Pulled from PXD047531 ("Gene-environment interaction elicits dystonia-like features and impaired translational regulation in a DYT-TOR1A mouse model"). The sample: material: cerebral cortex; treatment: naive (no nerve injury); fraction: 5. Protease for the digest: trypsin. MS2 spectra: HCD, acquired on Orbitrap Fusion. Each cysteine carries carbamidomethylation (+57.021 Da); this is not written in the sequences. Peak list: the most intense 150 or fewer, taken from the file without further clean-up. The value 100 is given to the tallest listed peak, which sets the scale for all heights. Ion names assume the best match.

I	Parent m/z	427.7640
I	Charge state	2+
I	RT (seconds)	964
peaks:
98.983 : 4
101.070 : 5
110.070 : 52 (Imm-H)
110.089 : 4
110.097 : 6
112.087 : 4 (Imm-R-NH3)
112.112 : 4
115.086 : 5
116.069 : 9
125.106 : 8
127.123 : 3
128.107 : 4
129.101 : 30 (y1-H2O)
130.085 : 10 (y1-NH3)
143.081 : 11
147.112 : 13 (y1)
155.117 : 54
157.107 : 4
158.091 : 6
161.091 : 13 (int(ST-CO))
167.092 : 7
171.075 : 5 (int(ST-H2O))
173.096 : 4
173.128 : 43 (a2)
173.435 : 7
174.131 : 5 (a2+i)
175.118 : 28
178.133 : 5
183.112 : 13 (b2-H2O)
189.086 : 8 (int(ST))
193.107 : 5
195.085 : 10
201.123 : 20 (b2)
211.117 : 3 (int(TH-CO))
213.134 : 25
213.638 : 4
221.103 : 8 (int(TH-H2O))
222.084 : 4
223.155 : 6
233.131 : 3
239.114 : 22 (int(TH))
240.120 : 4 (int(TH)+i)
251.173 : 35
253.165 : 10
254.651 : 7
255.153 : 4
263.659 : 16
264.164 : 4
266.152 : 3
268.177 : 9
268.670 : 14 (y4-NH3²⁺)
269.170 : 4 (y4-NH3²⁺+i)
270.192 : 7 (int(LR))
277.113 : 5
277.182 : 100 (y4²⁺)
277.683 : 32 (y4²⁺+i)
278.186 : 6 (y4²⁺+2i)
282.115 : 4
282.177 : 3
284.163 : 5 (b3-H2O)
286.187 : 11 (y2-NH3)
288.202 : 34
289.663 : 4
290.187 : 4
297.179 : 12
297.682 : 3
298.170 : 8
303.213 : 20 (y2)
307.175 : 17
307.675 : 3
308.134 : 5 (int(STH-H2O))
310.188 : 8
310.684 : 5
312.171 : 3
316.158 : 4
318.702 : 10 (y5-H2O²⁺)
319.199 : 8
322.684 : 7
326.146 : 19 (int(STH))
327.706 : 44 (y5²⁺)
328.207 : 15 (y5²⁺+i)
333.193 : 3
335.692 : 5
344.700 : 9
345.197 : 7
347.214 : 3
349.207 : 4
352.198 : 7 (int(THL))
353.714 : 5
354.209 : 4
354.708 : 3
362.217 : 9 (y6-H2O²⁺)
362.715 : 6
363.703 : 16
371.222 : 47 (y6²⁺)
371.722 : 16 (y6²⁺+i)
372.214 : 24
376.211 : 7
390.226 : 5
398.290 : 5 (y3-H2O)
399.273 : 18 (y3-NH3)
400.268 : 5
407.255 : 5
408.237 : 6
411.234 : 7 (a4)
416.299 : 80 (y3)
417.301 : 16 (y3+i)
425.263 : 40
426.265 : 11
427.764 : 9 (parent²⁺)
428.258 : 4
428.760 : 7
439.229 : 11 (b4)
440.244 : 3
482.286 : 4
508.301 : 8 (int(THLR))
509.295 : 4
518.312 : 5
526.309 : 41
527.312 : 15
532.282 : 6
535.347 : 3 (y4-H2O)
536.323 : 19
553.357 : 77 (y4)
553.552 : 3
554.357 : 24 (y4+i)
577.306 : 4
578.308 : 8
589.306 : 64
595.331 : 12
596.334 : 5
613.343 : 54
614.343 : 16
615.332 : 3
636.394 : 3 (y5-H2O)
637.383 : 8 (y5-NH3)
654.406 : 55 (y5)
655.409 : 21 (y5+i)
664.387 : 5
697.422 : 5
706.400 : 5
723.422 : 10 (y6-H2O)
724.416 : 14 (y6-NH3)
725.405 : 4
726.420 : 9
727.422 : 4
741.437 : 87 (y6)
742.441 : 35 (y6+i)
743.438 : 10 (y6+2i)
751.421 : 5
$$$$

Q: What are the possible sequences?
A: LSTHLRK (almost certain)

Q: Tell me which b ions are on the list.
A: b2 and b4.

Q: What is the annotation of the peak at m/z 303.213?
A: At m/z 303.213 the ion is y2, which denotes the last 2 residues (RK), charge 1+.